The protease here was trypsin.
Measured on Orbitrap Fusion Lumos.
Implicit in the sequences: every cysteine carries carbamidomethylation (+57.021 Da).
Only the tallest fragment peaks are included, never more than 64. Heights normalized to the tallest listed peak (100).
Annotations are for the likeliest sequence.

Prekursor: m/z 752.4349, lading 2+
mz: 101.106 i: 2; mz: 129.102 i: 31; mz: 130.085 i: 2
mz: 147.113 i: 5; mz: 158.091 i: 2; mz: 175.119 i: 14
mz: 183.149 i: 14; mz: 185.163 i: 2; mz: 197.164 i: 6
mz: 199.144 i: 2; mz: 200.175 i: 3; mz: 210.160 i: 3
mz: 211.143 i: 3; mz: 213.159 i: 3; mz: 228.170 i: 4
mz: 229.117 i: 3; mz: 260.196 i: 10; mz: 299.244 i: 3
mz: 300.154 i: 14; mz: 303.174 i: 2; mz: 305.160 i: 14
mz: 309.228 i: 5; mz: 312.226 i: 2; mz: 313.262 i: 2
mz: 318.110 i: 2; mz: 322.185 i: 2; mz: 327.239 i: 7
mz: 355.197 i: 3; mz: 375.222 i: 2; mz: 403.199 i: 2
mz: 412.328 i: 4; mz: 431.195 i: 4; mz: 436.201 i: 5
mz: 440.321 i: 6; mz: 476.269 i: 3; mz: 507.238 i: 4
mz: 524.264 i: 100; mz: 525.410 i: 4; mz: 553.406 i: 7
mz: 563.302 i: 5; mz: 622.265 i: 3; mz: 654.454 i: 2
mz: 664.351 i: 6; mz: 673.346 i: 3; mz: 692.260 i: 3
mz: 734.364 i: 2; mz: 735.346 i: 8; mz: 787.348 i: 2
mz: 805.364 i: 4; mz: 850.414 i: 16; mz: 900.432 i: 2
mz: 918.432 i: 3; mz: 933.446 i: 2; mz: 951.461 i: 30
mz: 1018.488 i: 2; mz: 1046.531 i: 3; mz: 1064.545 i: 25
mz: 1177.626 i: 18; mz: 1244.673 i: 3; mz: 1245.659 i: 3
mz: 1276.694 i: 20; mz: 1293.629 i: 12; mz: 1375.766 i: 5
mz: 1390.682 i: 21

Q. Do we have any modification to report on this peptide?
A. Nope.

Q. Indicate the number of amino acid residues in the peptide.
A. Residue count: 14.

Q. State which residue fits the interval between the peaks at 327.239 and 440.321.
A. A difference of 113.082 is observed; it matches leucine or isoleucine (L/I), residue mass 113.084.

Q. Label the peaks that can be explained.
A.
- a1, 101.106
- y1-H2O, 129.102
- y1-NH3, 130.085
- y1, 147.113
- internal VL-CO, 185.163
- internal VV, 199.144
- a2, 200.175
- b2-H2O, 210.160
- b2-NH3, 211.143
- internal VL, 213.159
- b2, 228.170
- internal DL, 229.117
- y2, 260.196
- a3, 299.244
- b3-H2O, 309.228
- internal VVL, 312.226
- b3, 327.239
- y3, 375.222
- a4, 412.328
- b4, 440.321
- y4, 476.269
- y10-NH3++, 524.264
- a5, 525.410
- b5, 553.406
- y5, 563.302
- b6, 654.454
- y6, 664.351
- y8, 850.414
- y9-H2O, 933.446
- y9, 951.461
- y10-H2O, 1046.531
- y10, 1064.545
- y11, 1177.626
- b12, 1244.673
- y12, 1276.694
- y13, 1375.766

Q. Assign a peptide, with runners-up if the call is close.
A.
* KVVLLTGETSTDLK 99%

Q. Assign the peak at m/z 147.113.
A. Peak m/z 147.113 -> y1: the last residue (K), charge 1+.

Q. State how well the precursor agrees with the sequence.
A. Calculated m/z 752.4351 implies an error of -0.2 ppm.

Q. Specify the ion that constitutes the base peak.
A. The peak at m/z 524.264 comes from y10-NH3++, that is, the last 10 residues (LTGETSTDLK), charge 2+ after loss of ammonia.

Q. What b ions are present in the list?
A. b2, b3, b4, b5, b6 and b12.